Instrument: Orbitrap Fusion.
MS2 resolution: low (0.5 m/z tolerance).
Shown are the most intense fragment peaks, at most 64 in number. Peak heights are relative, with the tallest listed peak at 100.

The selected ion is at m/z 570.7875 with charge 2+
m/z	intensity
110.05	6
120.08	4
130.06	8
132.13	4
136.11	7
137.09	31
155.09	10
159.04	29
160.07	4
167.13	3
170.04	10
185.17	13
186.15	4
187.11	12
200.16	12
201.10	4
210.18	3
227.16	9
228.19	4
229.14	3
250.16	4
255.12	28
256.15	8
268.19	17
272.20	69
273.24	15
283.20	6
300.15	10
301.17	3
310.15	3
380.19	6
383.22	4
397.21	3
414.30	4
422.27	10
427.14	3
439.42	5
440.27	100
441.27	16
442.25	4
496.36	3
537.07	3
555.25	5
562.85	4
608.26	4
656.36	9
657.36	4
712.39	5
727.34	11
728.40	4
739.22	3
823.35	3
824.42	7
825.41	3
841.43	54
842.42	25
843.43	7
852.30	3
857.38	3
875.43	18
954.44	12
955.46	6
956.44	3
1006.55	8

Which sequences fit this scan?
{"WINATDPSAR(+10)": "99%"}

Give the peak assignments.
y1 = 185.17, y2 = 256.15, y4 = 440.27, y5 = 555.25, y6 = 656.36, y7 = 727.34, y8 = 841.43, y9 = 954.44, b2 = 300.15, b3 = 414.30, b9 = 956.44, y1-H2O = 167.13, y4-H2O = 422.27, y8-H2O = 823.35, y8-NH3 = 824.42, b3-NH3 = 397.21, a2 = 272.20, a8 = 857.38, y4 iso1 = 441.27, y6 iso1 = 657.36, y7 iso1 = 728.40, y8-NH3 iso1 = 825.41, y8 iso1 = 842.42, y9 iso1 = 955.46